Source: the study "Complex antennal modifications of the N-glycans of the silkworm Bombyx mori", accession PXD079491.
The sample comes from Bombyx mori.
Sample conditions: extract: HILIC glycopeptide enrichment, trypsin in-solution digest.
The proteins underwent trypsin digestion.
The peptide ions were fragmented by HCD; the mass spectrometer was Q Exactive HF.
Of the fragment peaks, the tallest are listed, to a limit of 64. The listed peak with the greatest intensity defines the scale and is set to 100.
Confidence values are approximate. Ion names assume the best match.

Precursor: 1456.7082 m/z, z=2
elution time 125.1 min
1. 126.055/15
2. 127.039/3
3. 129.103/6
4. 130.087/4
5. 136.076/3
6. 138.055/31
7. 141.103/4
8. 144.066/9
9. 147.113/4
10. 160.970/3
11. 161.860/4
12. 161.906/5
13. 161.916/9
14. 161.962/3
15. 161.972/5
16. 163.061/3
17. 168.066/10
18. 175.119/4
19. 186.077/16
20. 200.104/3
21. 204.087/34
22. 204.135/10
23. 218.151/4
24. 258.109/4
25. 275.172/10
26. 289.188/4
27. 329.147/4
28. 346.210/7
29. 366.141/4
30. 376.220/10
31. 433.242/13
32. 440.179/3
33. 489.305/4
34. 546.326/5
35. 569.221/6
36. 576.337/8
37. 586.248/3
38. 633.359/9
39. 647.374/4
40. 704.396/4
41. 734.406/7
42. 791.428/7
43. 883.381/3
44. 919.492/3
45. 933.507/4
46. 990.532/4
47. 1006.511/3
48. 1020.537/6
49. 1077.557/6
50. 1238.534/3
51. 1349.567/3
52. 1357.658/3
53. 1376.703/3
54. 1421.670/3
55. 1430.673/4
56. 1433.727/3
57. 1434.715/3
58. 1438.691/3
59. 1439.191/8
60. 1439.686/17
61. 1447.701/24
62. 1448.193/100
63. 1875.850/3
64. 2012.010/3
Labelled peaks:
147.113 y1
218.151 y2
289.188 y3
376.220 y4
489.305 y5
576.337 y6
647.374 y7
734.406 y8
933.507 y10
1020.537 y11
1433.727 y14
2012.010 y19
1006.511 y19(2+)
200.104 b2
329.147 b3
586.248 b5
1238.534 b11
129.103 y1-H2O
130.087 y1-NH3
440.179 b4-NH3
569.221 b5-NH3
883.381 b8-H2O
1349.567 b12-NH3
1875.850 b16-NH3
1447.701 precursor-H2O(2+)
1448.193 precursor-NH3(2+)
258.109 internal-EQ
Shortlist:
- QAEQELSDAHEQLNE(cam)LSAQSASLSAAK [uncertain, 55%]
Measured neutral mass: 2911.402 Da